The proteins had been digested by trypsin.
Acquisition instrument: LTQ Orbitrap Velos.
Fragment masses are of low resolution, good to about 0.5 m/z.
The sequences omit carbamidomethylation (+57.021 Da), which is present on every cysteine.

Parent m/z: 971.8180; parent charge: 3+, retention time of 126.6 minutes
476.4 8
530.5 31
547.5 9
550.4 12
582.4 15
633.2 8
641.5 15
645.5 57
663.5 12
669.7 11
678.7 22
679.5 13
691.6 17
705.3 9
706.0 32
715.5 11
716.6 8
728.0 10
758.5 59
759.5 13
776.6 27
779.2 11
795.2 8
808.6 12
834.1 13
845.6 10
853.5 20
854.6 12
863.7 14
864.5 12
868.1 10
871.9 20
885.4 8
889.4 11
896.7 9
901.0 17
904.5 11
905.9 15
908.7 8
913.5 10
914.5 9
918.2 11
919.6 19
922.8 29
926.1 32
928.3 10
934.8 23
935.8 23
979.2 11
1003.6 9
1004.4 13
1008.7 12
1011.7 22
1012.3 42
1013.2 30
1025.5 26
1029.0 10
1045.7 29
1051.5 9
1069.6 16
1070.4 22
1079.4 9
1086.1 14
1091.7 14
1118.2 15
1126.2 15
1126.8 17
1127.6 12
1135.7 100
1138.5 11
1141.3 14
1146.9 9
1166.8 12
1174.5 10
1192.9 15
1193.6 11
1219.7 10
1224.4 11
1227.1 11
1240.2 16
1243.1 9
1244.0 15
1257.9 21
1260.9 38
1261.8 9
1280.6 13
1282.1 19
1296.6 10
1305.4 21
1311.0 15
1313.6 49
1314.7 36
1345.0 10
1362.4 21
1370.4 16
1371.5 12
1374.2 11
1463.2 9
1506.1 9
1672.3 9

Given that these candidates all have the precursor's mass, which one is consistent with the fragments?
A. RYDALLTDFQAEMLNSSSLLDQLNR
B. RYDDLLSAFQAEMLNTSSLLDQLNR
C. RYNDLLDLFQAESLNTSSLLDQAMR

B, i.e. RYDDLLSAFQAEMLNTSSLLDQLNR. b and y ions matched: 13 for A, 21 for B and 7 for C.

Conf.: near certain, 99%
Peak assignments:
m/z 758.5: y6
m/z 645.5: y5
m/z 1313.6: b23^2+
m/z 1260.9: y11
m/z 926.1: b16-H2O^2+
m/z 530.5: y4
m/z 1045.7: y9
m/z 776.6: b6
m/z 934.8: b8
m/z 871.9: y7
m/z 1370.4: b24^2+ or y24-H2O^2+
m/z 1126.2: y20^2+ or b20-H2O^2+
m/z 863.7: b7
m/z 759.5: y6 13C
m/z 663.5: b5
m/z 550.4: b4
m/z 845.6: b7-H2O
m/z 1146.9: y10
m/z 1261.8: y11 13C